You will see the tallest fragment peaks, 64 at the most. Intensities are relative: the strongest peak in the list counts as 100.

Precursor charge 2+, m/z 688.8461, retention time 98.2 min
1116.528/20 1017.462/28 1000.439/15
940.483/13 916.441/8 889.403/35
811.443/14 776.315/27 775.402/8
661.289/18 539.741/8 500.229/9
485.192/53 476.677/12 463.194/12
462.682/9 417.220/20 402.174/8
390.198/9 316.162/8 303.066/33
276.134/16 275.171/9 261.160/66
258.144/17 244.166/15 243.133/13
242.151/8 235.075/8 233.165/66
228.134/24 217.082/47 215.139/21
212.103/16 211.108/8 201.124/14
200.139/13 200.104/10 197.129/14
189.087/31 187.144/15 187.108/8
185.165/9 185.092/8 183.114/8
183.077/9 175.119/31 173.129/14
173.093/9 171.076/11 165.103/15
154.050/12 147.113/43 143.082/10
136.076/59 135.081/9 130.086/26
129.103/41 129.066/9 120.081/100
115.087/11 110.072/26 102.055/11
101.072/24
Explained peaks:
| m/z | ion |
|---|---|
| 175.119 | y1 |
| 417.220 | y3 |
| 661.289 | y5 |
| 776.315 | y6 |
| 889.403 | y7 |
| 1017.462 | y8 |
| 1116.528 | y9 |
| 261.160 | b2 |
| 1000.439 | y8-NH3 |
| 500.229 | y8-H2O++ |
| 233.165 | a2 |
| 101.072 | Imm-Q |
| 102.055 | Imm-E |
| 120.081 | Imm-F |
Peptide: FLVQLDEDNQR
Estimated probability: 99%
Next best: none in contention
Explained intensity: 36%
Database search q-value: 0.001
Organism: Caenorhabditis elegans

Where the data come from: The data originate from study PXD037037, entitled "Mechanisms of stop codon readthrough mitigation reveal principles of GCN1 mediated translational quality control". The study's record names Caenorhabditis elegans and Homo sapiens. Enzyme used for proteolysis: trypsin. Spectra were recorded on Q Exactive HF using HCD fragmentation.